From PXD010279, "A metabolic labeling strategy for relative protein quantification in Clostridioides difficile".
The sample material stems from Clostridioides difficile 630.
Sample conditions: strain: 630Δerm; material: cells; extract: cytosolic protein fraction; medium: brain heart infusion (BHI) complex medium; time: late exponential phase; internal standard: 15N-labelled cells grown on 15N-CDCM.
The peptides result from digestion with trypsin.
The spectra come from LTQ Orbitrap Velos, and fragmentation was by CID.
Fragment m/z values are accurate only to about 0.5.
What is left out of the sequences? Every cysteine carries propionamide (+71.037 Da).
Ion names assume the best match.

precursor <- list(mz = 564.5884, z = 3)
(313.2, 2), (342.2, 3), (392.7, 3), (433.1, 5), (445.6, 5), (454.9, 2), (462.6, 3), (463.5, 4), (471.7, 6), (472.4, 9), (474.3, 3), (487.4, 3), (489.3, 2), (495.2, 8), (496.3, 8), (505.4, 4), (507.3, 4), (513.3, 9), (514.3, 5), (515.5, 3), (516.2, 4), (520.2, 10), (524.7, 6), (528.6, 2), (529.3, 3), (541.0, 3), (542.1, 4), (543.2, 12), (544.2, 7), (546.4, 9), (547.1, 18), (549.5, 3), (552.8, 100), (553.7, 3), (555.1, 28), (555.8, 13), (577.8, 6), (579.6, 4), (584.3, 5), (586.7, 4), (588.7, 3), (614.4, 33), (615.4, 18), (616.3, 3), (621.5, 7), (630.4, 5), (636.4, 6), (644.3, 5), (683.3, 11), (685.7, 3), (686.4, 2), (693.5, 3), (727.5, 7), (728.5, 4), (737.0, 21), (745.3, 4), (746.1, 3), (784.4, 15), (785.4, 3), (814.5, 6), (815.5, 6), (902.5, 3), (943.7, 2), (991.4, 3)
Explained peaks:
  520.2 y(4)
  683.3 y(5)
  784.4 y(6)
  474.3 y(7)++
  516.2 b(5)
  644.3 b(6)
  745.3 b(7)
  737.0 y(12)-H2O++
  496.3 b(9)-H2O++
  785.4 y(6) 13C
Possible sequences:
* SNSNLQTYTYSEER: secure
Error: -0.1 ppm
Cleavages seen: 6 of 13
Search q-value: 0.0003
Species: Clostridioides difficile
Residues the ladder does not order: S1-L5, S11-R14